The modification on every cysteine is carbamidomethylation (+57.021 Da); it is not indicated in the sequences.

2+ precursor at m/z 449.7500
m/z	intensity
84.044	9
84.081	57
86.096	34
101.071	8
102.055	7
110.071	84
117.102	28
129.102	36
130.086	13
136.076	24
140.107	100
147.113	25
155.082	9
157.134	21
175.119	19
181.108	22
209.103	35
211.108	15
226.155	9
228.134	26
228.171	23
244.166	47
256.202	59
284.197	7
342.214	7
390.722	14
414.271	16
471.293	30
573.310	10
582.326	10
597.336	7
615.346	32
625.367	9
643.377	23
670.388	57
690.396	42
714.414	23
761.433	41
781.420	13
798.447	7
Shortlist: {"HASLMK[Propionyl]R": "high, 90%"}
Modifications: propionylation on K6
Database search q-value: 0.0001
From protein: Spectrin alpha chain, non-erythrocytic 1 (SPTAN1, Q13813)
Protein positions: 2058-2064
Peak identities: 86.096 -> Imm-L/I, 110.071 -> Imm-H, 175.119 -> y1, 181.108 -> a2, 209.103 -> b2, 342.214 -> y2-NH3, 690.396 -> y5, 761.433 -> y6

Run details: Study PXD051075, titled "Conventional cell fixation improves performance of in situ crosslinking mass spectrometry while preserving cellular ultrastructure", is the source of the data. Species in the dataset: Escherichia coli and Homo sapiens. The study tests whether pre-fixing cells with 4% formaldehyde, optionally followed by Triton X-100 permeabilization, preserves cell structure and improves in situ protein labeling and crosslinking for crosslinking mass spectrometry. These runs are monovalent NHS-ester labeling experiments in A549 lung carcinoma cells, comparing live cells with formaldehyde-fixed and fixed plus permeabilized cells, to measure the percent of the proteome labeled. Conditions of this sample: strain: A549; material: cells; treatment: 4% formaldehyde fixation; dose: 1 mM labeling reagent; time: 30 min labeling; medium: Ham's F-12K with 10% FBS. The peptides come from proteins digested with trypsin. Fragmentation was carried out by HCD, with Orbitrap Eclipse as the instrument.